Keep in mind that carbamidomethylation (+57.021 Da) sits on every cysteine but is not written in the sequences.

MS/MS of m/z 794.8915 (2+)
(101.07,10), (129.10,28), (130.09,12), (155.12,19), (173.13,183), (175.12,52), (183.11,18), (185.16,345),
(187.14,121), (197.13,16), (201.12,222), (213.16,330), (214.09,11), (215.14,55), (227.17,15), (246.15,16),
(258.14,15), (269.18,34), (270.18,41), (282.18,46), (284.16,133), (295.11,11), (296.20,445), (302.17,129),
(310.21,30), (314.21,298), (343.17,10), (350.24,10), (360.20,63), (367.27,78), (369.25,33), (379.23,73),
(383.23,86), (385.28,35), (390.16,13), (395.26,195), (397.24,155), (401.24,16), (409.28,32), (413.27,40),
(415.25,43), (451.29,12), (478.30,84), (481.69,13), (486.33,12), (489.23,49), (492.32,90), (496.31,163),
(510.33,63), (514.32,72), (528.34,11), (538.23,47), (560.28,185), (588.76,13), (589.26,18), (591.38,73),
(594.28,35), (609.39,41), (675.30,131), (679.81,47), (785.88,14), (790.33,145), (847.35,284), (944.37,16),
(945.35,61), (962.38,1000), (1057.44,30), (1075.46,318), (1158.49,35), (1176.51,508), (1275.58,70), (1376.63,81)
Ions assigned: {"175.12": "y1", "246.15": "y2", "360.20": "y3", "489.23": "y4", "560.28": "y5", "675.30": "y6", "790.33": "y7", "847.35": "y8", "962.38": "y9", "481.69": "y9(2+)", "1075.46": "y10", "538.23": "y10(2+)", "1176.51": "y11", "588.76": "y11(2+)", "1275.58": "y12", "1376.63": "y13", "213.16": "b2", "314.21": "b3", "413.27": "b4", "514.32": "b5", "343.17": "y3-NH3", "944.37": "y9-H2O", "945.35": "y9-NH3", "679.81": "y13-H2O(2+)", "296.20": "b3-H2O", "395.26": "b4-H2O", "496.31": "b5-H2O", "609.39": "b6-H2O", "185.16": "a2", "385.28": "a4", "486.33": "a5", "785.88": "precursor-H2O(2+)", "173.13": "VT-CO internal", "183.11": "VT-H2O internal", "187.14": "TI-CO internal", "197.13": "TI-H2O internal", "201.12": "VT internal", "215.14": "TI internal", "284.16": "TVT-H2O internal", "302.17": "TVT internal", "401.24": "VTVT internal", "415.25": "TVTI internal", "589.26": "y11(2+) iso1"}
Proposed peptide: IVTVTIN(deam)GDDAENAR (confident, 99%)
Modified residues: deamidation on N7
Elemental formula: C65H109N19O27
Calculated mass: 1587.7740 Da
Precursor mass error: -3.5 ppm
Share of listed intensity explained: 84%
Protein's organism: Homo sapiens
Precursor neutral mass: 1587.768 Da
Order taken from the database: I1-V2

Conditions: The analysed material came from Homo sapiens. Kinases were enriched with multidrug inhibitor beads from human samples and analysed on a 2 m monolithic silica-C18 column to discover kinase peptides. The runs were used to build a reference spectral library for kinase detection by parallel reaction monitoring. Sample details: extract: multidrug inhibitor bead kinase enrichment; method: 2 m monolithic silica-C18 column, Q Exactive. Peptides were fragmented with HCD.